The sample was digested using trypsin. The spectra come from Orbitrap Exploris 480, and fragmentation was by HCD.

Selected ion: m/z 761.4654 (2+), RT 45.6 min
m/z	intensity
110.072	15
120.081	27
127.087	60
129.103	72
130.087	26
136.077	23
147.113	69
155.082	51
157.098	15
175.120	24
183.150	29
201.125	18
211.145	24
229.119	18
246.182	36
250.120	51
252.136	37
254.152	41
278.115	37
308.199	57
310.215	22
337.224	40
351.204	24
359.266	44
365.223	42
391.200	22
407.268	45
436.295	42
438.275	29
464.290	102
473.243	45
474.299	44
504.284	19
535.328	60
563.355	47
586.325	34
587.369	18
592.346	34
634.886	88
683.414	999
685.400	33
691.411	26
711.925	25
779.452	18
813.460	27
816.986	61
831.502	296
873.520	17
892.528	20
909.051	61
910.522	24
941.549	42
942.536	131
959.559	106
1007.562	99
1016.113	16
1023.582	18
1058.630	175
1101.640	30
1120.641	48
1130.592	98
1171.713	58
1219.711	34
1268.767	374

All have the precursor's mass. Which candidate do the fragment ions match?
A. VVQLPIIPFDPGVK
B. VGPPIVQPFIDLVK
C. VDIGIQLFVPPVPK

Option B: VGPPIVQPFIDLVK.

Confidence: 0.90
Assignments: 683.414 [y12++] | 1268.767 [y11] | 831.502 [y7] | 1058.630 [y9] | 942.536 [y8-NH3] | 959.559 [y8] | 464.290 [b5] | 634.886 [y11++] | 129.103 [a2] | 147.113 [y1] | 535.328 [int PPIVQ] | 127.087 [int GP-CO] | 1171.713 [y10] | 308.199 [int PPI] | 155.082 [int GP] | 563.355 [b6] | 473.243 [int PFID] | 407.268 [int PPIV] | 359.266 [y3] | 474.299 [y4] | 365.223 [int GPPI] | 436.295 [a5] | 941.549 [y8-H2O] | 254.152 [b3] | 252.136 [int GPP] | 246.182 [y2] | 586.325 [int PFIDL] | 685.400 [int PFIDLV] | 438.275 [int PIVQ] | 183.150 [int PI-CO] | 120.081 [imm. F] | 130.087 [y1-NH3] | 691.411 [b7] | 711.925 [y13++] | 211.145 [int PI] | 351.204 [b4] | 310.215 [int PIV] | 201.125 [int ID-CO] | 229.119 [int ID] | 157.098 [b2]